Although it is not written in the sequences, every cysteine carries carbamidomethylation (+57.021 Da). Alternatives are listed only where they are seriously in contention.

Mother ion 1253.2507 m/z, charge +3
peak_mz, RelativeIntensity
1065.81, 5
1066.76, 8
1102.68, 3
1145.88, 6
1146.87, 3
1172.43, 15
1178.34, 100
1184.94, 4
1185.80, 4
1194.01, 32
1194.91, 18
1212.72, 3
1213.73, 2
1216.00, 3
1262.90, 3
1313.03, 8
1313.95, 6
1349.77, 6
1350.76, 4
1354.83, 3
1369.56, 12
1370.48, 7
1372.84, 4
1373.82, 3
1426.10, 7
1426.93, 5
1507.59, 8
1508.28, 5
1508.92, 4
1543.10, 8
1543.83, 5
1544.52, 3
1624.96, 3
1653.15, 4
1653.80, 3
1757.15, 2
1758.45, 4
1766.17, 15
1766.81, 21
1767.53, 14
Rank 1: NLPEGYAYILTHPGTPCVFYDHFYQEENNLR (0.90)
Mods: only the fixed ones; Chemical formula: C172H241N43O51S; Calculated monoisotopic mass: 3756.7307 Da; Precursor mass error: -0.1 ppm; Matched intensity: 31%; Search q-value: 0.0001; Organism: Chlamydomonas reinhardtii; Measured neutral mass: 3756.730 Da; Stretches of unproven order: N1-L2, P3-E4, G5-Y6, Y8-I9, T11-H12, P13-D21, F23-R31
Fragment matches: [(1194.01, "y19(2+)"), (1766.17, "y29(2+)"), (1369.56, "y22(2+)"), (1313.03, "y21(2+)"), (1507.59, "y24(2+)"), (1543.10, "y25(2+)"), (1349.77, "y10"), (1653.15, "y27(2+)"), (1372.84, "b12"), (1350.76, "y10 M+1"), (1508.92, "b14-H2O"), (1373.82, "b12 M+1"), (1212.72, "y9"), (1354.83, "b12-H2O"), (1213.73, "y9 M+1")]

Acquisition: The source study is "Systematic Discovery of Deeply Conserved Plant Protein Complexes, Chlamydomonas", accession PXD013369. The sample comes from Chlamydomonas reinhardtii. Sample conditions: run type: fraction series; material: whole cells; fraction: 50. Enzymatic digestion was performed using trypsin. Peptides were fragmented with CID. Fragment m/z values are accurate only to about 0.5.